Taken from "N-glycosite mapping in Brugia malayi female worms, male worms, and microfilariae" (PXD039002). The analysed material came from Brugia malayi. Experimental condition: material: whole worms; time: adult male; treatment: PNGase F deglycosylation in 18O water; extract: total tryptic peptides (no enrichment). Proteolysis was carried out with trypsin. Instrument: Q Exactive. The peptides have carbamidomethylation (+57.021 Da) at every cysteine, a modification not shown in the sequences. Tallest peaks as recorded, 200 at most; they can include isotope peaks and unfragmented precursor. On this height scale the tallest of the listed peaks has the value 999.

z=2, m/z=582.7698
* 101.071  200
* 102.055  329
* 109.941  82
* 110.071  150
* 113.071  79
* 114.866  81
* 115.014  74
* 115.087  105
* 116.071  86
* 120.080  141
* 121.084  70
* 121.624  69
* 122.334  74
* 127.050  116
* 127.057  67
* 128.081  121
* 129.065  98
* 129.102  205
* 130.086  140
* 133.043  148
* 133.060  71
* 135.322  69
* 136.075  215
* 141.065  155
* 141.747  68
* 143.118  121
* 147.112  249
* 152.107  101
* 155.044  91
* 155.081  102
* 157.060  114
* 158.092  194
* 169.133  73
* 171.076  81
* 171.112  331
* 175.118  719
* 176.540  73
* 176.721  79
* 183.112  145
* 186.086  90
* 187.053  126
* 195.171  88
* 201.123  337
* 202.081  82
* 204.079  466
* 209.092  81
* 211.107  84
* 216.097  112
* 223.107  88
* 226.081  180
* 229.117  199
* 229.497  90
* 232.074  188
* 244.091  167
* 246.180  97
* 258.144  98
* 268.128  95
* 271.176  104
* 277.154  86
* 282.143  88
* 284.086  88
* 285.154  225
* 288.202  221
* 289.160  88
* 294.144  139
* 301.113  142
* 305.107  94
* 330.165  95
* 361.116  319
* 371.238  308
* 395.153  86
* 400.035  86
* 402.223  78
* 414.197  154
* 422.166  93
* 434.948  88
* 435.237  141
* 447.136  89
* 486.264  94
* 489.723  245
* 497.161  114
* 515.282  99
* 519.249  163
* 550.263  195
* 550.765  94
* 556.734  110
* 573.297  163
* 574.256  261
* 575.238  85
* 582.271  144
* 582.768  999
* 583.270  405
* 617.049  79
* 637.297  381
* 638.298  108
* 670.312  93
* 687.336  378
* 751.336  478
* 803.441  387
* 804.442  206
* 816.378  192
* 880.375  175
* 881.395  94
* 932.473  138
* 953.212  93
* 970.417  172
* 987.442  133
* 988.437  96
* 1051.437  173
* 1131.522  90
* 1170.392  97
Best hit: LGNENSDM(ox)IR
P(correct): 0.99
Alternative assignments: none in contention
Formula: C45H77N15O19S; Cleavages seen: 9 of 9; Neutral mass: 1163.525 Da
Explained peaks: 102.055 is imm. E; 143.118 is a2; 158.092 is y1-NH3; 171.112 is b2; 175.118 is y1; 268.128 is b3-NH3; 271.176 is y2-NH3; 285.154 is b3; 288.202 is y2; 301.113 is GNE internal; 371.238 is y3-CH4SO; 414.197 is b4; 435.237 is y3; 486.264 is y4-CH4SO; 550.263 is y4; 550.765 is parent-CH4SO 2+; 573.297 is y5-CH4SO; 574.256 is parent-NH3 2+; 582.768 is parent 2+; 583.270 is parent 2+ isotope; 637.297 is y5; 638.298 is y5 isotope; 687.336 is y6-CH4SO; 751.336 is y6; 816.378 is y7-CH4SO; 880.375 is y7; 987.442 is y9-CH4SO; 988.437 is y9-CH4SO isotope; 1051.437 is y9